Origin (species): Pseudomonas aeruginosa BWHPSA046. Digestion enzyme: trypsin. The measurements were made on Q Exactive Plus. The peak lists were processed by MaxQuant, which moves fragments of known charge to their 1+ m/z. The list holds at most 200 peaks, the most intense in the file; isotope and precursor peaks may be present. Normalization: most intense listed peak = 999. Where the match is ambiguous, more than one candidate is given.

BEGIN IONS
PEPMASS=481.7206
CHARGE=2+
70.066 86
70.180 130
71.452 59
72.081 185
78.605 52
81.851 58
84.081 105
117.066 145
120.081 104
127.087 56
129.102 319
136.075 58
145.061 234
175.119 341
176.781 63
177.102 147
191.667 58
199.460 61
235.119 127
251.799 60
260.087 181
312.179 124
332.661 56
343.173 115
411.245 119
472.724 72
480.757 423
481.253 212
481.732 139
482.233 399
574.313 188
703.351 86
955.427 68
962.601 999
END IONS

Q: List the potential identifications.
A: SGDEYVHR, near certain, 99%

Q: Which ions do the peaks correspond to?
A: 175.12 -> y1, 312.18 -> y2, 411.25 -> y3, 574.31 -> y4, 703.35 -> y5, 145.06 -> b2, 260.09 -> b3, 343.17 -> y5-H2O 2+, 117.07 -> a2, 472.72 -> parent-H2O 2+, 72.08 -> imm. V, 136.08 -> imm. Y

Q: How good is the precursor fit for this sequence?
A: Computed m/z 481.7200, giving +1.3 ppm error.

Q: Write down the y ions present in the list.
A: y1, y2, y3, y4 and y5.